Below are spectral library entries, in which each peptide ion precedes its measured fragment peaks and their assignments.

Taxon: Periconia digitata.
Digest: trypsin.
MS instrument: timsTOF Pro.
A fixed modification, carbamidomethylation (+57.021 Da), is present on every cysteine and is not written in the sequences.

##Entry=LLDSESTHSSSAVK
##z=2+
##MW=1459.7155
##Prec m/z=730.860
578.313|0.021 y6
715.373|0.021 y7
816.415|0.023 y8
903.446|0.048 y9
1032.492|0.018 y10
1119.527|0.041 y11
1215.542|0.013 b12
1216.560|0.021
1234.552|0.126 y12
1314.613|0.014 b13
1347.655|0.047
1442.704|0.046
1460.712|1.000 p
Confidence in the match: 99%

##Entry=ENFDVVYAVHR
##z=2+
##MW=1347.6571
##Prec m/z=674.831
312.177|0.057 y2
328.126|0.049
374.147|0.059
411.243|0.131 y3
422.243|0.042 y7²⁺
424.164|0.039
442.169|0.049
461.221|0.045
482.281|0.180 y4
488.177|0.175 b4-H2O
506.177|0.142 b4
553.796|0.044
559.252|0.080
577.256|0.088 a5
587.224|0.071
589.610|0.036
605.257|0.140 b5
626.352|0.043
645.342|1.000 y5
661.340|0.041
665.826|0.226 p-H2O²⁺
686.308|0.096 b6-H2O
704.318|0.083 b6
724.303|0.040
744.413|0.861 y6
744.516|0.039
754.390|0.073
826.479|0.039
843.481|0.822 y7
845.481|0.051
850.377|0.047
958.502|0.648 y8
968.480|0.049
1105.592|0.039
1106.617|0.082
1115.548|0.068
1175.547|0.054
1219.605|0.119 y10
1331.633|0.079
1349.655|0.655
Confidence in the match: 99%

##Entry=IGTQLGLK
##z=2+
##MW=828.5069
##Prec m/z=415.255
317.213|0.036 y3
400.212|0.015 b4
430.298|0.066 y4
439.225|0.015
457.235|0.026
525.310|0.017
535.282|0.016
541.331|0.023 y5-NH3
542.327|0.037 a6
552.307|0.026 b6-H2O
558.356|0.058 y5
570.319|0.027 b6
637.362|0.011
641.391|0.012 y6-H2O
659.403|0.170 y6
681.389|0.024
698.416|0.170 y7-H2O
716.426|1.000 y7
811.490|0.033
Confidence in the match: 99%